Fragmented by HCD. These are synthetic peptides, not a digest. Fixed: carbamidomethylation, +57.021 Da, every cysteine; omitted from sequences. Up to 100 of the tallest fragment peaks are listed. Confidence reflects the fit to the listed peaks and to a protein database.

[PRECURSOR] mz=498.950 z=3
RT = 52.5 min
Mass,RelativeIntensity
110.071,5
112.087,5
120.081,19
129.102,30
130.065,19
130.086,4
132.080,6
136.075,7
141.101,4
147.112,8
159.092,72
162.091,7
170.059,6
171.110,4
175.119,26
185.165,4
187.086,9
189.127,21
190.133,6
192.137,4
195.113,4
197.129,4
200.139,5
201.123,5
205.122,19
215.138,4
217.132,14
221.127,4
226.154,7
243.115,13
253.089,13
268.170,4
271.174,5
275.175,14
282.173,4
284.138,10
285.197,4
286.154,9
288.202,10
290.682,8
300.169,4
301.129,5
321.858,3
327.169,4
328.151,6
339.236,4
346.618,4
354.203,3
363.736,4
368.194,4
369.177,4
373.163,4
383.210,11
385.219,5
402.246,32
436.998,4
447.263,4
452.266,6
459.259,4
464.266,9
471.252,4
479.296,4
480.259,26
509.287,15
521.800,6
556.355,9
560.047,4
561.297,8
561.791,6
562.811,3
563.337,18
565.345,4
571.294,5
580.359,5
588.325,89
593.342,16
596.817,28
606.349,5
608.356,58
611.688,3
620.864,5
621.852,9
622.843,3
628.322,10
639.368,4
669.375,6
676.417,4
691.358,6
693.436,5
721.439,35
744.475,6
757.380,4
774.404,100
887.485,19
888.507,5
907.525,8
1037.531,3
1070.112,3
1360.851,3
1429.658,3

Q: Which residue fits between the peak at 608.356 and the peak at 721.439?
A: Taking the difference yields 113.083, in agreement with leucine or isoleucine (L/I), residue mass 113.084.

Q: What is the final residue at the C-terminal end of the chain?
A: Arginine [R].

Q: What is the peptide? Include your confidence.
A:
1) KPPWVIWWNLR - 99%

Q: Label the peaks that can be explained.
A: 175.119 y1, 288.202 y2, 402.246 y3, 588.325 y4, 774.404 y5, 887.485 y6, 226.154 b2, 509.287 b4, 608.356 b5, 721.439 b6, 907.525 b7, 271.174 y2-NH3, 385.219 y3-NH3, 571.294 y4-NH3, 286.154 y4-NH3^2, 757.380 y5-NH3, 580.359 a5, 195.113 internal-PP, 284.138 internal-PW, 300.169 internal-IW, 301.129 internal-WN, 373.163 internal-WW, 383.210 internal-PWV, 480.259 internal-PPWV, 593.342 internal-PPWVI, 112.087 imm R-NH3, 159.092 imm W

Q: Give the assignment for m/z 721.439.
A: The ion observed at m/z 721.439 is b6. It represents the first 6 residues (KPPWVI), charge 1+.

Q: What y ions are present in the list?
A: y1, y2, y3, y4, y5 and y6.

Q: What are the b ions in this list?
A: b2, b4, b5, b6 and b7.